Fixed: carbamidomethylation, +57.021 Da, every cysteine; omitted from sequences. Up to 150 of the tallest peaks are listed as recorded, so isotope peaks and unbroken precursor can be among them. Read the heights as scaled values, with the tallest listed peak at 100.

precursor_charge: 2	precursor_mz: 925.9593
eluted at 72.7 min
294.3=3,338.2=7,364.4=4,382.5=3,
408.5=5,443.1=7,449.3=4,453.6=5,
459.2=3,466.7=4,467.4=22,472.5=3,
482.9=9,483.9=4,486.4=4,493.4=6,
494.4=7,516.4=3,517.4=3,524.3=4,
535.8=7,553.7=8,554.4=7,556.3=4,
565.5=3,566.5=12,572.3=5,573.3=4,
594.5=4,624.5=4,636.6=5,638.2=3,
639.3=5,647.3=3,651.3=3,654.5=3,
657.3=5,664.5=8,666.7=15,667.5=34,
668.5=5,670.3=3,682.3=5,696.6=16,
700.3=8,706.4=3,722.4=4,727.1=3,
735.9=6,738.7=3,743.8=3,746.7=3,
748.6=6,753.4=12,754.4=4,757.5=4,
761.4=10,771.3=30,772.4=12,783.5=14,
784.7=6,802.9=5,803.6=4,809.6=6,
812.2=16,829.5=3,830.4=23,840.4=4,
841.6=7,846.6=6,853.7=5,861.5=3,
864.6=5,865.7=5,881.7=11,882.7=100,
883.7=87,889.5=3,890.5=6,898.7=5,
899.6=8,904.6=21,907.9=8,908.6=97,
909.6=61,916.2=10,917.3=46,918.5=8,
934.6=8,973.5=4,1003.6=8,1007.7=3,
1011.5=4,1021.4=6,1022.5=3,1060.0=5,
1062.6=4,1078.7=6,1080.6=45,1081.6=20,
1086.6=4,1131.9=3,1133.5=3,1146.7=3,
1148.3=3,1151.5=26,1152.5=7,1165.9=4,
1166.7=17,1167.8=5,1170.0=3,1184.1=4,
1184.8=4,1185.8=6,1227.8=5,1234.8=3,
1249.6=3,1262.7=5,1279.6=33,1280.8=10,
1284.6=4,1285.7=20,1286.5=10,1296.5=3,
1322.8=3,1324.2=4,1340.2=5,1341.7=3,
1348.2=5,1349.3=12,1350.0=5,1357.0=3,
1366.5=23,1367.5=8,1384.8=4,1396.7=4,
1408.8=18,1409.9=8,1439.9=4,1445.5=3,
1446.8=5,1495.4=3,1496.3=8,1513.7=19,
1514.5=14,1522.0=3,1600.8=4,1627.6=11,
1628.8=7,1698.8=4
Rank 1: DLTLEQAYSYTVENAK(+6.02) [confident, 99%]
Molecular formula: C75[13C]6H125N19O30
Theoretical neutral mass: 1849.9041 Da
Bond coverage: 14 of 15
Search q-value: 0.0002
Stretches of unproven order: D1-L2
Peaks accounted for: 338.2 -> y3 | 467.4 -> y4 | 566.5 -> y5 | 667.5 -> y6 | 830.4 -> y7 | 1080.6 -> y9 | 1151.5 -> y10 | 1279.6 -> y11 | 1408.8 -> y12 | 761.4 -> y13^2 | 812.2 -> y14^2 | 572.3 -> b5 | 700.3 -> b6 | 771.3 -> b7 | 934.6 -> b8 | 1021.4 -> b9 | 1285.7 -> b11 | 1384.8 -> b12 | 1513.7 -> b13 | 1627.6 -> b14 | 1698.8 -> b15 | 449.3 -> y4-18 | 899.6 -> y8-18 | 1062.6 -> y9-18 | 554.4 -> b5-18 | 682.3 -> b6-18 | 753.4 -> b7-18 | 1003.6 -> b9-18 | 1166.7 -> b10-18 | 1366.5 -> b12-18 | 668.5 -> y6 M+1 | 772.4 -> b7 M+1 | 1022.5 -> b9 M+1 | 1081.6 -> y9 M+1 | 1152.5 -> y10 M+1 | 1167.8 -> b10-18 M+1 | 1280.8 -> y11 M+1 | 1286.5 -> b11 M+1 | 1367.5 -> b12-18 M+1 | 1409.9 -> y12 M+1 | 1628.8 -> b14 M+1

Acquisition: Species of origin: Mus musculus. Sample details: strain: TtT/GF; material: cultured cells; silac mix: vehicle (light) and TGFβ (heavy); fraction: fraction 1. Protease: trypsin. MS instrument: LTQ Orbitrap. Fragment masses are of low resolution, good to about 0.5 m/z.